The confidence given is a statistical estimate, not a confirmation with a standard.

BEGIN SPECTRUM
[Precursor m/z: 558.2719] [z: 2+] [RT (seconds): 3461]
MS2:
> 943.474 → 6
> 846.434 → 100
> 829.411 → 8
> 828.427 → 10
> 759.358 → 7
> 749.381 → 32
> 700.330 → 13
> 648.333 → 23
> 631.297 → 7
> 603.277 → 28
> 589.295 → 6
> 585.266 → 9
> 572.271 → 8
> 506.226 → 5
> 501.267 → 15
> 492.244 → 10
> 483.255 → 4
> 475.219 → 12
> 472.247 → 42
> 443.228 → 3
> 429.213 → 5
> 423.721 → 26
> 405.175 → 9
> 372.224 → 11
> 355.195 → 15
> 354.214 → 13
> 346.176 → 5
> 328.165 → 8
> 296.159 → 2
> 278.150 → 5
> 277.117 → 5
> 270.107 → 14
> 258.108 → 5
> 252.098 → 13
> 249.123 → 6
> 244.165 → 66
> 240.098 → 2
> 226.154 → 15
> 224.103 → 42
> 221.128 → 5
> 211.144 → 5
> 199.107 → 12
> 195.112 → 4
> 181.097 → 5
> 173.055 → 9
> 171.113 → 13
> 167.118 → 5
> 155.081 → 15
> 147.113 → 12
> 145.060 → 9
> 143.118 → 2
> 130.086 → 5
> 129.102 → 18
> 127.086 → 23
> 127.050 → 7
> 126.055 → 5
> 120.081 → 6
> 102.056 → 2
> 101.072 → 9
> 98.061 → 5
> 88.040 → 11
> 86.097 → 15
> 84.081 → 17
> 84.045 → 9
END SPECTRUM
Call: DGPPTFEQPK
Estimated probability: 99%
Other contenders: nothing close
Elemental formula: C50H74N12O17; Precursor mass error: -0.2 ppm; Matched intensity: 85%; Neutral mass: 1114.529 Da; Order not shown by the fragments: D1-G2
Peaks accounted for: 846.434: y7 | 244.165: y2 | 472.247: y8++ | 749.381: y6 | 603.277: internal PTFEQ | 423.721: y7++ | 648.333: y5 | 127.086: internal GP-CO | 129.102: y1-H2O | 84.081: Imm-K-NH3 | 501.267: y4 | 355.195: y3-NH3 | 226.154: y2-H2O | 155.081: internal GP | 270.107: b3 | 171.113: internal PT-CO | 252.098: b3-H2O | 354.214: y3-H2O | 700.330: internal PPTFEQ | 147.113: y1 | 199.107: internal PT | 475.219: internal PTFE | 88.040: a1 | 372.224: y3 | 492.244: y9-NH3++ | 828.427: y7-H2O | 145.060: a2 | 173.055: b2 | 84.045: Imm-E-H2O | 405.175: internal FEQ | 101.072: Imm-Q | 829.411: y7-NH3 | 572.271: internal PPTFE | 328.165: internal PTF-H2O | 249.123: internal TF | 120.081: Imm-F | 506.226: internal TFEQ | 346.176: internal PTF | 258.108: internal EQ | 130.086: y1-NH3 | 221.128: internal TF-CO | 278.150: internal PPT-H2O | 167.118: internal PP-CO | 181.097: internal PT-H2O | 277.117: internal FE | 195.112: internal PP | 483.255: y4-H2O | 443.228: internal PPTF | 102.056: Imm-E | 240.098: internal EQ-H2O | 296.159: internal PPT

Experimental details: The sample derives from Glycine max. Experimental condition: material: leaf; setting: growth chamber, vermiculite; time: 28 days after planting. Digestion of the proteins employed trypsin. Instrument used: Q Exactive HF.